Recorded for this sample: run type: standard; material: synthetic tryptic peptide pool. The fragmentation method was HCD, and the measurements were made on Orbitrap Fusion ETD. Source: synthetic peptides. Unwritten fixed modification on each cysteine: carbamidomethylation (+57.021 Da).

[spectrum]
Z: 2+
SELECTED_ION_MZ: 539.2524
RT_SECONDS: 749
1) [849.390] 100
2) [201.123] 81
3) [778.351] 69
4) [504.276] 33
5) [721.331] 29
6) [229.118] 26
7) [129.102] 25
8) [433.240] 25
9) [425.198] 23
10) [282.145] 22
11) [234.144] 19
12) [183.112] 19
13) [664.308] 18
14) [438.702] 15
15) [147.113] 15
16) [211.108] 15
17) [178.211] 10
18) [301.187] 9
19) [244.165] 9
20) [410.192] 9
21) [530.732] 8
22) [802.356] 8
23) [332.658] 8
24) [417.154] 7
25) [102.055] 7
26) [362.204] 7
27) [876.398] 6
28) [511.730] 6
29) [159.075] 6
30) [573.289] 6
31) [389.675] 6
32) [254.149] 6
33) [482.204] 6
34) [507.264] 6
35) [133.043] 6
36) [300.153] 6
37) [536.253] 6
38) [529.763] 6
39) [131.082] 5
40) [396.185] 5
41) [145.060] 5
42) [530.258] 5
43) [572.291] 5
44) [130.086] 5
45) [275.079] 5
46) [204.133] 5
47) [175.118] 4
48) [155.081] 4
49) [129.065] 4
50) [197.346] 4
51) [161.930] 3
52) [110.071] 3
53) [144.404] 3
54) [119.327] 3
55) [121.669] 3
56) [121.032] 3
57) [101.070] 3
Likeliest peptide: EVAGGCAAQSK, 0.99
Neutral mass: 1076.490 Da; Residues the ladder does not order: E1-V2
Peak identities:
- 101.07: imm(Q)
- 102.06: a1
- 129.07: internal-AG
- 129.10: y1-H2O
- 130.09: y1-NH3
- 133.04: imm(C(cam))
- 147.11: y1
- 201.12: a2
- 211.11: b2-H2O
- 229.12: b2
- 234.14: y2
- 275.08: internal-GGC
- 282.15: b3-H2O
- 300.15: b3
- 332.66: y6++
- 362.20: y3
- 389.68: y8++
- 396.19: b5-H2O
- 425.20: y9++
- 433.24: y4
- 504.28: y5
- 664.31: y6
- 721.33: y7
- 778.35: y8
- 849.39: y9